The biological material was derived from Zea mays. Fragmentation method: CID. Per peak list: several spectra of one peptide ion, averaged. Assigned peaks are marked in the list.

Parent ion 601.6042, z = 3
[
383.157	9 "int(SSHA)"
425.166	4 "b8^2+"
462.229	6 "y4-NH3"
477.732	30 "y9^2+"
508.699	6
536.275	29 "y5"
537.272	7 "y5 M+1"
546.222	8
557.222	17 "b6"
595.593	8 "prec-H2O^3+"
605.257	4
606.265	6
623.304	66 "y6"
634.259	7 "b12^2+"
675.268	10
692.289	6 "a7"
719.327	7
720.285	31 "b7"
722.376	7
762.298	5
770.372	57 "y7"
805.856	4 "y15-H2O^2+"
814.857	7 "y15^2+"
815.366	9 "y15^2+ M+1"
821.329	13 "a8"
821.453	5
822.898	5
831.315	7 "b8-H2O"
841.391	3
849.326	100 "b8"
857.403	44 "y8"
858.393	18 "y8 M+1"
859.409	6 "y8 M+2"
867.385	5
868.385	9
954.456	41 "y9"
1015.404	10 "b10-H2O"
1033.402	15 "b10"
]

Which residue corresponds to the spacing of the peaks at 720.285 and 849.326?
Subtraction gives 129.041, which matches the residue mass of glutamate (E) (129.043).

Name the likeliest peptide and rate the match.
SSSSHAYEPSFSGQGFK [firm, 99%]